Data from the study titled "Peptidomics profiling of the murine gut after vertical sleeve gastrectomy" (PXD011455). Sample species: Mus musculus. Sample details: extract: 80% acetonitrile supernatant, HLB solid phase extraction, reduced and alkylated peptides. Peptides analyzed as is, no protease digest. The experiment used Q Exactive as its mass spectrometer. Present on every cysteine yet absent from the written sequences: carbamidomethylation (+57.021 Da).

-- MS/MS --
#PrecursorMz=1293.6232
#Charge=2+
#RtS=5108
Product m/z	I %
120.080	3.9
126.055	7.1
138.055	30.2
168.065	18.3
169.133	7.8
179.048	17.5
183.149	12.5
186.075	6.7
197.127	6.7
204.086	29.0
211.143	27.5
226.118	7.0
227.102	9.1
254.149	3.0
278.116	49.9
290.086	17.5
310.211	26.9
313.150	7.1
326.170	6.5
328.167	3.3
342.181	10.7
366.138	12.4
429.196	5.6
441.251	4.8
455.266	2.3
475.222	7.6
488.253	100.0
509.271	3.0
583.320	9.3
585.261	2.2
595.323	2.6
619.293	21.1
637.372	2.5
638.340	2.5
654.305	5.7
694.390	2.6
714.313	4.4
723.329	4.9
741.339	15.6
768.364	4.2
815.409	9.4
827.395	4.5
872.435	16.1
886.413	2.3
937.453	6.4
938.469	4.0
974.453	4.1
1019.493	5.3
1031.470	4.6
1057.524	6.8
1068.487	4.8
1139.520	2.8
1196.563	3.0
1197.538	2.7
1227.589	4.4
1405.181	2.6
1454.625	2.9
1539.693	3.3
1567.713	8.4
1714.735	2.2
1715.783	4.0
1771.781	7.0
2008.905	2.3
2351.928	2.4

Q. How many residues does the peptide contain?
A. Its length is 23 residues.

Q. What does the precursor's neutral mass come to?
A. Subtract 1.00728 from the m/z and multiply the result by 2: 2585.232 Da.

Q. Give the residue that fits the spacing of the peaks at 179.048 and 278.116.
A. For a gap of 99.068, the match is valine (V), with residue mass 99.068.

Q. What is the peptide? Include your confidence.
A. {"VDVDPQSPVMQEEIFGPVMPIVC": "very high, 99%"}

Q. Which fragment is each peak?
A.
| m/z | ion |
|---|---|
| 179.048 | y1 |
| 278.116 | y2 |
| 488.253 | y4 |
| 619.293 | y5 |
| 815.409 | y7 |
| 872.435 | y8 |
| 1019.493 | y9 |
| 429.196 | b4 |
| 654.305 | b6 |
| 741.339 | b7 |
| 937.453 | b9 |
| 1068.487 | b10 |
| 1196.563 | b11 |
| 1454.625 | b13 |
| 1567.713 | b14 |
| 1771.781 | b16 |
| 723.329 | b7-H2O |
| 169.133 | int(PV-CO) |
| 183.149 | int(PI-CO) |
| 197.127 | int(PV) |
| 211.143 | int(PI) |
| 226.118 | int(PQ) |
| 254.149 | int(GPV) |
| 310.211 | int(PIV) |
| 313.150 | int(PQS) |
| 328.167 | int(PVM) |
| 342.181 | int(MPI) |
| 441.251 | int(VMPI) |
| 509.271 | int(PQSPV) |
| 637.372 | int(PVMPIV) |
| 714.313 | int(PVMQEE) |
| 120.080 | immonium F |

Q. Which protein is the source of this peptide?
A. Aldehyde dehydrogenase, dimeric NADP-preferring (Aldh3a1, P47739), residues 322 to 344.

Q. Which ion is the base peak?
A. Peak at m/z 488.253, assigned y4: the last 4 residues (PIVC), charge 1+.